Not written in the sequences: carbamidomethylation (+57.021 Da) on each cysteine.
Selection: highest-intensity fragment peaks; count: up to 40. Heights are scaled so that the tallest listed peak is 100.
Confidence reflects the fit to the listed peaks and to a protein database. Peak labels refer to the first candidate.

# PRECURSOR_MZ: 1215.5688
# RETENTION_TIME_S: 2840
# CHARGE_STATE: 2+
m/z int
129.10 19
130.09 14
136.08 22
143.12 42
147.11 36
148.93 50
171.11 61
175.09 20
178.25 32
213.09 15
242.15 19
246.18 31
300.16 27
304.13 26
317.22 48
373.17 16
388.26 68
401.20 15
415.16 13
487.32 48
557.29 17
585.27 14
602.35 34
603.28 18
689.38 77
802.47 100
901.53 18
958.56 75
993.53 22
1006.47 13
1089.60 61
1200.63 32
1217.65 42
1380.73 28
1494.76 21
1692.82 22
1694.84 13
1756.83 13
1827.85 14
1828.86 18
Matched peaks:
| m/z | ion |
|---|---|
| 147.11 | y1 +K |
| 246.18 | y2 +V |
| 317.22 | y3 +A |
| 388.26 | y4 +A |
| 487.32 | y5 +V |
| 602.35 | y6 +D |
| 689.38 | y7 +S |
| 802.47 | y8 +L |
| 901.53 | y9 +V |
| 958.56 | y10 +G |
| 1089.60 | y11 +M |
| 1217.65 | y12 +Q |
| 1380.73 | y13 +Y |
| 1494.76 | y14 +N |
| 1756.83 | y16 +DM[Oxidation] |
| 1827.85 | y17 +A |
| 171.11 | b2 +AV |
| 300.16 | b3 +E |
| 401.20 | b4 +T |
| 603.28 | b5 +W[Oxidation] |
| 129.10 | y1-H2O |
| 130.09 | y1-NH3 |
| 1200.63 | y12-NH3 |
| 1692.82 | y16-CH4SO |
| 1006.47 | y18-H2O(2+) |
| 585.27 | b5-H2O |
| 143.12 | a2 |
| 242.15 | internal VAA |
| 304.13 | internal TW[Oxidation] |
| 373.17 | internal SDVA |
| 136.08 | Imm-Y |
| 1828.86 | y17 isotope |
Top candidate: AVETW[Oxidation]ADM[Oxidation]NYQMGVLSDVAAVK
Probability correct: 99%
Modifications: oxidation on W5 and oxidation on M8
Elemental formula: C105H164N26O36S2
Precursor error: -0.5 ppm

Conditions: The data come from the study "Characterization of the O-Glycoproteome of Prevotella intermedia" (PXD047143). The biological source of the sample is Prevotella intermedia ATCC 25611 = DSM 20706. Recorded for this sample: strain: ATCC 25611. Proteolysis was carried out with trypsin. The mass spectrometer used for acquisition was Orbitrap Fusion Lumos.